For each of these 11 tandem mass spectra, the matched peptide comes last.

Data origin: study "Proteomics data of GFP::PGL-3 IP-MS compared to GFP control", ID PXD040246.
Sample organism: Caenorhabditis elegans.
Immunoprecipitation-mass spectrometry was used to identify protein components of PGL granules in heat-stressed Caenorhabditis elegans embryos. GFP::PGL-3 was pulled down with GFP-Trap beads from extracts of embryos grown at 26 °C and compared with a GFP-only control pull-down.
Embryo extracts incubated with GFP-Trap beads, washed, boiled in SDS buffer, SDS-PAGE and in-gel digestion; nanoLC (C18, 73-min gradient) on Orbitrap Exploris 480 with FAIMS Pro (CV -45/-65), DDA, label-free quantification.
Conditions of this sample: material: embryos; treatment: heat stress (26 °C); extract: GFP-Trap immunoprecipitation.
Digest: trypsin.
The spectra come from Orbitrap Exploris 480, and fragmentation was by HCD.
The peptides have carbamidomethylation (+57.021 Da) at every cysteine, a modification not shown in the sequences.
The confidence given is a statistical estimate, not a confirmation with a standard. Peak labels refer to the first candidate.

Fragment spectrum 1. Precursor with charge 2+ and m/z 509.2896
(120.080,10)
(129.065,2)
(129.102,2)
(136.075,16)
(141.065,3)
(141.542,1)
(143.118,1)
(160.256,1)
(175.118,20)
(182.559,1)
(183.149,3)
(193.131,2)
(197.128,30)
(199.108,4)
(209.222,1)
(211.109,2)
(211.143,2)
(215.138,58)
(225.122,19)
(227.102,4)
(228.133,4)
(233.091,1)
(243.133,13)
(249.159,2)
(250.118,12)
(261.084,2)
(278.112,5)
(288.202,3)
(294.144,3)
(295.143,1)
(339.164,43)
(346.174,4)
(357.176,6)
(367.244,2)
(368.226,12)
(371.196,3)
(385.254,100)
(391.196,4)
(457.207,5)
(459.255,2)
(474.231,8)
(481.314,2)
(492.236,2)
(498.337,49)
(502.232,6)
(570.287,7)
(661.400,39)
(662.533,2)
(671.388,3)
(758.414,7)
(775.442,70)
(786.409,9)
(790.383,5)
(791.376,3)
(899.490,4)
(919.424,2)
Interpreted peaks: imm. Y 136.075 | y1 175.118 | internal LP-CO 183.149 | internal LP 211.143 | a2 215.138 | b2-H2O 225.122 | internal LN 228.133 | b2 243.133 | internal NY-CO 250.118 | internal NY 278.112 | y2 288.202 | b3-H2O 339.164 | b3 357.176 | y3-H2O 367.244 | y3-NH3 368.226 | y3 385.254 | internal LNY 391.196 | y4-NH3 481.314 | y4 498.337 | b4-H2O 502.232 | y5 661.400 | y6-NH3 758.414 | y6 775.442
Candidate: ELNYLPLR
Probability correct: 99%
Lower-ranked matches: n/a
Error: -0.8 ppm; Organism: Caenorhabditis elegans; Observed mass: 1016.565 Da

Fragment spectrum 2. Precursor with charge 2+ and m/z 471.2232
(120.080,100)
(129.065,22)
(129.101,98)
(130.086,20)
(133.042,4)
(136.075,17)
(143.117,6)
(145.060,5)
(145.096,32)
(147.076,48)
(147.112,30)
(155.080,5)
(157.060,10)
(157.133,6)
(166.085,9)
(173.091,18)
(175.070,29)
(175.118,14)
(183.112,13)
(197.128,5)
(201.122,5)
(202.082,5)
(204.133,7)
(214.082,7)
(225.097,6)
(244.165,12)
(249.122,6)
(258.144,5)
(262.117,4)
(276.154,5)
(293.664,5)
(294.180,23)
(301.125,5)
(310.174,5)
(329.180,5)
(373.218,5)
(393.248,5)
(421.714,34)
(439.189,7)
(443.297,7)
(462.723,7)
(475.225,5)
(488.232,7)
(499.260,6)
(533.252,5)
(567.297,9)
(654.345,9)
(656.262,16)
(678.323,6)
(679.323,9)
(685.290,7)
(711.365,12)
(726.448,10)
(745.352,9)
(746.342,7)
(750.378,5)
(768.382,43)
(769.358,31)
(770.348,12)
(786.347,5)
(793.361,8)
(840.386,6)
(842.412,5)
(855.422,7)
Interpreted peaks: y1-H2O 129.101 | y1-NH3 130.086 | imm. C(cam) 133.042 | imm. Y 136.075 | a2 145.096 | y1 147.112 | b2-H2O 155.080 | b2 173.091 | y2 310.174 | y5 656.262 | y6 769.358 | y7 840.386
Candidate: TALCDAYK
Probability correct: 99%
Lower-ranked matches: n/a
Error: -0.6 ppm; Organism: Caenorhabditis elegans; Observed mass: 940.432 Da

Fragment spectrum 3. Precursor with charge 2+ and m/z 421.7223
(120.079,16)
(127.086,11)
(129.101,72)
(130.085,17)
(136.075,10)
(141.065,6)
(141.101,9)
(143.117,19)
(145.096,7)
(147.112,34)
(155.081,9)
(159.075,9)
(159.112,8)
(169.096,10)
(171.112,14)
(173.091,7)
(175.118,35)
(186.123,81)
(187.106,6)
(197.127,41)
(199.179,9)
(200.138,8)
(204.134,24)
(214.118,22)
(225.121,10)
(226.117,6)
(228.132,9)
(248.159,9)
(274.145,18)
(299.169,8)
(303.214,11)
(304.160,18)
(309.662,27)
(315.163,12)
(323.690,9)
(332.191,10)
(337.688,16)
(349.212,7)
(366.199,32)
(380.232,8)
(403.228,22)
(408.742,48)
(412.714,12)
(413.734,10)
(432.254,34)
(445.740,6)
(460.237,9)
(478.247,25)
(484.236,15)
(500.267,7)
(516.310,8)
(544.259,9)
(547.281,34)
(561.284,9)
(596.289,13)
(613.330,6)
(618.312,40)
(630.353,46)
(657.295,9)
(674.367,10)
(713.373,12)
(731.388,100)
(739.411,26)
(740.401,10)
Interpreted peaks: y1 175.118 | a2 197.127 | b2 225.121 | y4++ 274.145 | y2 304.160 | y5++ 309.662 | internal ADK 315.163 | parent-H2O++ 412.714 | y3 432.254 | y4 547.281 | y5 618.312
Candidate: (pyro)-QLADKER
Probability correct: 99%
Lower-ranked matches: n/a
Error: +0.8 ppm; Organism: Caenorhabditis elegans; Observed mass: 841.430 Da

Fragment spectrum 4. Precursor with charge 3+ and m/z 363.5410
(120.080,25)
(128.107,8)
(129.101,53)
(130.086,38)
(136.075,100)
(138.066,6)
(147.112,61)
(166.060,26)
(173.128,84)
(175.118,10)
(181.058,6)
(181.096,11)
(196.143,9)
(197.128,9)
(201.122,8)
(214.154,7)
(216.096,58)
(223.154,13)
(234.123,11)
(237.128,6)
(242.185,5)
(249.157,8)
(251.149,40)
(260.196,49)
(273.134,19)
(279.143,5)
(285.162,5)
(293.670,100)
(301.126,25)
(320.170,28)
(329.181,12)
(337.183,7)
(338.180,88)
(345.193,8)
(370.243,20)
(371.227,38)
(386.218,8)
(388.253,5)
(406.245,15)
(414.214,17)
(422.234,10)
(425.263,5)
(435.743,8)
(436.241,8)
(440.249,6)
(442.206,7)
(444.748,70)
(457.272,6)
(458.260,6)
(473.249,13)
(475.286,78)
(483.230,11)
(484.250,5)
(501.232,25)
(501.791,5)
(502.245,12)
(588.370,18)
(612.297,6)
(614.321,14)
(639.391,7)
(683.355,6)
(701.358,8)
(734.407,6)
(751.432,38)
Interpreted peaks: y1-H2O 129.101 | y1-NH3 130.086 | imm. Y 136.075 | y1 147.112 | a2 173.128 | b2 201.122 | internal SQ 216.096 | y2-H2O 242.185 | y6+++ 251.149 | y2 260.196 | internal HY-CO 273.134 | internal HY 301.126 | b3-H2O 320.170 | internal LSQ 329.181 | b3 338.180 | y3-H2O 370.243 | y3-NH3 371.227 | y3 388.253 | internal IHY 414.214 | y7-H2O++ 435.743 | y7++ 444.748 | y4-H2O 457.272 | y4-NH3 458.260 | y4 475.286 | b4-H2O 483.230 | y5 588.370 | b5 614.321 | b6 701.358 | y6-NH3 734.407 | y6 751.432
Candidate: SIHYLSQIK
Probability correct: 99%
Lower-ranked matches: n/a
Error: -1.3 ppm; Organism: Caenorhabditis elegans; Observed mass: 1087.601 Da

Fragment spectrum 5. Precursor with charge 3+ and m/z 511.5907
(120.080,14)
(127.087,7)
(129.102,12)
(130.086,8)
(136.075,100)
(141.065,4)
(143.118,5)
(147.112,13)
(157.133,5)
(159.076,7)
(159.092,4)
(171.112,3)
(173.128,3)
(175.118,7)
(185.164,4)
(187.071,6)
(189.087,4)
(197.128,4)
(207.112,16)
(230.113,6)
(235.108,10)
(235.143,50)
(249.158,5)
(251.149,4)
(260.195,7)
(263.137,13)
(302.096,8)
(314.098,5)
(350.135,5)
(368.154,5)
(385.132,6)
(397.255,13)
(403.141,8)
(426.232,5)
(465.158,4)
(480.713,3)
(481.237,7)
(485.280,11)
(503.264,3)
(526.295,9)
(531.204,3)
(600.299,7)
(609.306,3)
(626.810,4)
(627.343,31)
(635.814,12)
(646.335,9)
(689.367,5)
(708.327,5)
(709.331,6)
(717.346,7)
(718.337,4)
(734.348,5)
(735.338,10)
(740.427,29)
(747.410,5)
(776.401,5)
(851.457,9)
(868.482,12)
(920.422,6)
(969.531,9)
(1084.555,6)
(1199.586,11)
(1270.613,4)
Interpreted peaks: y1-H2O 129.102 | y1-NH3 130.086 | imm. Y 136.075 | y1 147.112 | internal AD-CO 159.076 | internal AD 187.071 | internal YA-CO 207.112 | internal TQ 230.113 | internal YA 235.108 | a2 235.143 | internal HL 251.149 | y2 260.195 | b2 263.137 | internal ADD 302.096 | internal YAD 350.135 | internal TEH 368.154 | y3 397.255 | internal ADDT 403.141 | y7-NH3++ 426.232 | internal YADD 465.158 | internal LTEH 481.237 | y4 526.295 | y10++ 600.299 | y11-H2O++ 626.810 | y5 627.343 | y11++ 635.814 | y12++ 717.346 | y6 740.427 | y7-NH3 851.457 | y7 868.482 | y8 969.531 | y9 1084.555 | y10 1199.586 | y11 1270.613
Candidate: VYADDTQLTEHLK
Probability correct: 99%
Lower-ranked matches: n/a
Error: -1.0 ppm; Organism: Caenorhabditis elegans; Observed mass: 1531.750 Da

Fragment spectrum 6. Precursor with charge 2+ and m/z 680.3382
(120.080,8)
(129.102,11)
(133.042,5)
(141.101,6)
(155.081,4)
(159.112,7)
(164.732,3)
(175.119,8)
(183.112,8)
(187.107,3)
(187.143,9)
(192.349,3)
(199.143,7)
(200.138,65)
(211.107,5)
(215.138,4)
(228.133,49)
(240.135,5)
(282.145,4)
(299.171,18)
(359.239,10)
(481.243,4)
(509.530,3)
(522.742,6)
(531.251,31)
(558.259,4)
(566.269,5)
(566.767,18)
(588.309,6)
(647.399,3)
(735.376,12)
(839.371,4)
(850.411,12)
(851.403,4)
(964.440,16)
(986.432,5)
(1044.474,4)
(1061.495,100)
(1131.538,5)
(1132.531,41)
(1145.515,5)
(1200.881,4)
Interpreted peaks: imm. F 120.080 | y1 175.119 | a2 200.138 | b2-NH3 211.107 | b2 228.133 | b3-NH3 282.145 | b3 299.171 | y3 359.239 | y9-NH3++ 522.742 | y9++ 531.251 | y10-NH3++ 558.259 | y10++ 566.767 | y5 588.309 | y6 735.376 | y7 850.411 | y8 964.440 | y9-NH3 1044.474 | y9 1061.495 | y10 1132.531
Candidate: NIAPNDFNDAIR
Probability correct: 99%
Lower-ranked matches: n/a
Error: +2.9 ppm; Organism: Caenorhabditis elegans; Observed mass: 1358.662 Da

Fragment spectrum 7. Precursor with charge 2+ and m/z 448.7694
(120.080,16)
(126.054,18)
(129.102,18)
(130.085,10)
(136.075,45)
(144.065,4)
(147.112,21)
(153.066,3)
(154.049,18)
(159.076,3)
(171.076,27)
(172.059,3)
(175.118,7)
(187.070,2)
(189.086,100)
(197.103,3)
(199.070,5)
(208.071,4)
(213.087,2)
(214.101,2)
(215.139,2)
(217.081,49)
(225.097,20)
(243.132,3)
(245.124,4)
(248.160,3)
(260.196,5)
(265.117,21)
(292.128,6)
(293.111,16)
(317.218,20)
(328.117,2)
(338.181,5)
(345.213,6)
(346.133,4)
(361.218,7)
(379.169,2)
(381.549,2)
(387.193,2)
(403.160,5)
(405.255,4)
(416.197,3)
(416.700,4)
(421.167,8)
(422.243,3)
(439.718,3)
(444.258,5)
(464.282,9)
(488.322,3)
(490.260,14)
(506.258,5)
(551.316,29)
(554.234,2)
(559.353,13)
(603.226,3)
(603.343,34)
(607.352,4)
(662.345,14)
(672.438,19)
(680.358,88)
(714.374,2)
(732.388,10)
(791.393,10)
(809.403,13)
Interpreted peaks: y1 175.118 | a2 197.103 | b2 225.097 | b3 338.181 | y7++ 405.255 | y4 488.322 | y5 559.353 | y6 672.438
Candidate: SHLASLIR
Probability correct: 90%
Lower-ranked matches: n/a
Error: +0.3 ppm; Organism: Caenorhabditis elegans; Observed mass: 895.524 Da

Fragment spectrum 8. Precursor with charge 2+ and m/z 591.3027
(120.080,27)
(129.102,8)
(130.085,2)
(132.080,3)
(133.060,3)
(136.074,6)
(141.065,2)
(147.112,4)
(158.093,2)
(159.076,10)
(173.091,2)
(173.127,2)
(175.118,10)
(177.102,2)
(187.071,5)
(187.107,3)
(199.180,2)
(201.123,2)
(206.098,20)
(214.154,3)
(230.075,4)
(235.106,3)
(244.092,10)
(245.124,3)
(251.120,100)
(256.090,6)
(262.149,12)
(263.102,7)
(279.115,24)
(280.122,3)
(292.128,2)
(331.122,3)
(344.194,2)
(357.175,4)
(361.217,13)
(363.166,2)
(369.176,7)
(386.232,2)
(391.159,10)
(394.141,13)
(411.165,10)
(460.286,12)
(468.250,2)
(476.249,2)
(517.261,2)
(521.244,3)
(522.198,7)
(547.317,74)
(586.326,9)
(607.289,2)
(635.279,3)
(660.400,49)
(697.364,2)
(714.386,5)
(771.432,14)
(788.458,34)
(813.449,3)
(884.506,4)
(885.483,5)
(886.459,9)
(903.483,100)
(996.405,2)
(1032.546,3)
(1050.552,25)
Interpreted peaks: imm. F 120.080 | y1-NH3 158.093 | internal LS-CO 173.127 | y1 175.118 | internal SV 187.107 | internal LS 201.123 | internal FD-CO 235.106 | internal DQ 244.092 | y2-NH3 245.124 | a2 251.120 | y2 262.149 | internal FD 263.102 | b2 279.115 | y3-NH3 344.194 | internal DQL 357.175 | y3 361.217 | internal FDQ 391.159 | b3 394.141 | y4 460.286 | y9-NH3++ 517.261 | b4 522.198 | y5 547.317 | a5 607.289 | b5 635.279 | y6 660.400 | y7-NH3 771.432 | y7 788.458 | y8-NH3 886.459 | y8 903.483 | y9-H2O 1032.546 | y9 1050.552
Candidate: MFDQLSVVSR
Probability correct: 99%
Lower-ranked matches: n/a
Error: -0.2 ppm; Organism: Caenorhabditis elegans; Observed mass: 1180.591 Da

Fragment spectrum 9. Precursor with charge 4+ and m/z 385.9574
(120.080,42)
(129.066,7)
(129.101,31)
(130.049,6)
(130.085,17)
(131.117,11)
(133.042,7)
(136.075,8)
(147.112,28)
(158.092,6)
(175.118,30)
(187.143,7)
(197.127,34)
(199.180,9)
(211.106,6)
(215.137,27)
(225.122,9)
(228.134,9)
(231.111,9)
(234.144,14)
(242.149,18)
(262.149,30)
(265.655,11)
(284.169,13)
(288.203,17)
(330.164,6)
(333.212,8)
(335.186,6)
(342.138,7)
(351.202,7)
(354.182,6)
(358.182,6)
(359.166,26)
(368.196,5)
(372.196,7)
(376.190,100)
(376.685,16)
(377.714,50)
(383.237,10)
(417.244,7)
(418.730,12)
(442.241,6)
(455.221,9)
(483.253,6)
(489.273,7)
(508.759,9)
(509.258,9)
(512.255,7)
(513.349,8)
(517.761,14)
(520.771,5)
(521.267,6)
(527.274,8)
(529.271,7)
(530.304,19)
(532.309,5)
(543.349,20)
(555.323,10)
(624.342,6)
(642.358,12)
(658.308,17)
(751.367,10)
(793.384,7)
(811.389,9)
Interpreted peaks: y1-NH3 158.092 | y1 175.118 | b2-NH3 225.122 | b2 242.149 | y2 262.149 | y3-H2O 358.182 | y3-NH3 359.166 | y3 376.190 | b8++ 483.253 | y4 489.273 | b9-H2O++ 517.761 | b6 751.367
Candidate: LQEKDHLTSLNSR
Probability correct: 99%
Lower-ranked matches: n/a
Error: -0.0 ppm; Organism: Caenorhabditis elegans; Observed mass: 1539.800 Da

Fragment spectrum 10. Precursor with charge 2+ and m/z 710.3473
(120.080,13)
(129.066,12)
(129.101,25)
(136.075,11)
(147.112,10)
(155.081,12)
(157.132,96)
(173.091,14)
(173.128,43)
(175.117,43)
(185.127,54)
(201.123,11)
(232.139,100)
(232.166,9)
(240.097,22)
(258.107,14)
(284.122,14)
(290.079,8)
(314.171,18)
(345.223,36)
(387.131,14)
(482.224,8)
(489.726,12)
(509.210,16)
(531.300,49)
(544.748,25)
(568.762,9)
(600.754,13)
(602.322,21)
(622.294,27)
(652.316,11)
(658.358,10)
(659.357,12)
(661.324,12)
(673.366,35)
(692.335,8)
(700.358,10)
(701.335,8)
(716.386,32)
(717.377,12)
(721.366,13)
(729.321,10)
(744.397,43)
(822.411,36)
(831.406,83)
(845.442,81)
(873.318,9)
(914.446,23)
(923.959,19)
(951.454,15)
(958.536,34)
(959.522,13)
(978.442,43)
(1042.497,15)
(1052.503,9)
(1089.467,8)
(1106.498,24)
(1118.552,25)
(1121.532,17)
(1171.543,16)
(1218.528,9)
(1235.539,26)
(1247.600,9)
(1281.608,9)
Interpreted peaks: b2-H2O 155.081 | b2 173.091 | y1 175.117 | b3-H2O 284.122 | y5 602.322 | y6 673.366 | parent-H2O++ 701.335 | b7-H2O 729.321 | y7 744.397 | y8 845.442 | y9 958.536 | y10 1118.552 | y11 1247.600
Candidate: ATECLTAAAQLDR
Probability correct: 99%
Lower-ranked matches: n/a
Error: -1.6 ppm; Organism: Caenorhabditis elegans; Observed mass: 1418.680 Da

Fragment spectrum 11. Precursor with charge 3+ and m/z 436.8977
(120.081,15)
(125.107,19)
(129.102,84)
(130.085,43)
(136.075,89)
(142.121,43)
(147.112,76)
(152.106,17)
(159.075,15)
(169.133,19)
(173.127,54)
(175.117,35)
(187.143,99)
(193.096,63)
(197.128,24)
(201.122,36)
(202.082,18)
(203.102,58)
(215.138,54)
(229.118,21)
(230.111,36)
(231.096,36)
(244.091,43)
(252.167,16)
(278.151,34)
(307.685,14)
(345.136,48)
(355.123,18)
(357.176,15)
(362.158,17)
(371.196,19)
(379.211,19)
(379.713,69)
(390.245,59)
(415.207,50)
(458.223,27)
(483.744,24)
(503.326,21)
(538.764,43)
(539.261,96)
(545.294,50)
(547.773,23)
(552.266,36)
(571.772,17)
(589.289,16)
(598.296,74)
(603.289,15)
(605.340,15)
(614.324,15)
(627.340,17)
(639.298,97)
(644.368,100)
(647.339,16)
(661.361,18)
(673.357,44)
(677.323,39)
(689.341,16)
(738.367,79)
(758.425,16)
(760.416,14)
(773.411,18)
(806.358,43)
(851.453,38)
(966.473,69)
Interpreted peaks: y1-H2O 129.102 | y1-NH3 130.085 | y1 147.112 | a2 187.143 | b2-H2O 197.128 | internal DI-CO 201.122 | b2 215.138 | internal DI 229.118 | internal TQ 230.111 | internal QD 244.091 | y2 278.151 | internal TQD 345.136 | internal QDI 357.176 | y3 415.207 | b4 458.223 | y8++ 483.744 | y9-H2O++ 538.764 | y9-NH3++ 539.261 | y9++ 547.773 | y4 552.266 | y10-H2O++ 589.289 | y10++ 598.296 | y5 639.298 | y6 738.367 | y7 851.453 | y8 966.473
Candidate: LTQDIVSHHMK
Probability correct: 99%
Lower-ranked matches: n/a
Error: +4.3 ppm; Organism: Caenorhabditis elegans; Observed mass: 1307.671 Da